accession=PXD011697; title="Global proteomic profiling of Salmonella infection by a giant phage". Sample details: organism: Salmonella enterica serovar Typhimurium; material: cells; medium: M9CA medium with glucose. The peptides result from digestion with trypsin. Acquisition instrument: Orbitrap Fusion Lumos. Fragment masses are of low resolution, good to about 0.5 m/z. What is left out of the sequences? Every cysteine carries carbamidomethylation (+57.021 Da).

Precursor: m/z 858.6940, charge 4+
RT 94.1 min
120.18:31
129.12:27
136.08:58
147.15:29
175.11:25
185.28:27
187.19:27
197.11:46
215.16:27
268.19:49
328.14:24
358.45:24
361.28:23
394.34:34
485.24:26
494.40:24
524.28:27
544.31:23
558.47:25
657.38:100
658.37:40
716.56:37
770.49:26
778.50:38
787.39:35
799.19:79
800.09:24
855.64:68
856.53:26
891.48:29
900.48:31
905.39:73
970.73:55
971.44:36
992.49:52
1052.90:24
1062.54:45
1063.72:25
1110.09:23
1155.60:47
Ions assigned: y1-H2O (129.12) | Y immonium (136.08) | y1 (147.15) | y3 (361.28) | b7^2+ (394.34) | b9^2+ (494.40) | b11^2+ (558.47) | y6 (657.38) | y6 iso1 (658.37) | y14^2+ (770.49) | b7 (787.39) | y15^2+ (799.19) | y16^2+ (855.64) | b8 (900.48) | y17^2+ (905.39) | y18^2+ (970.73)
Proposed peptide: IM[Oxidation]TPEQALSAGVDYMVIGRPVTQSVDPAQTLK
ID confidence: 0.90
PTMs: oxidation on M2; Molecular formula: C149H247N39O49S2; Calculated monoisotopic mass: 3430.7476 Da; Error: -0.2 ppm; Explained intensity: 49%; Bond coverage: 12 of 31; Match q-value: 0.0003; Order not shown by the fragments: I1-A7, A10-G11, V12-Y14, R19-D26, P27-Q29, T30-L31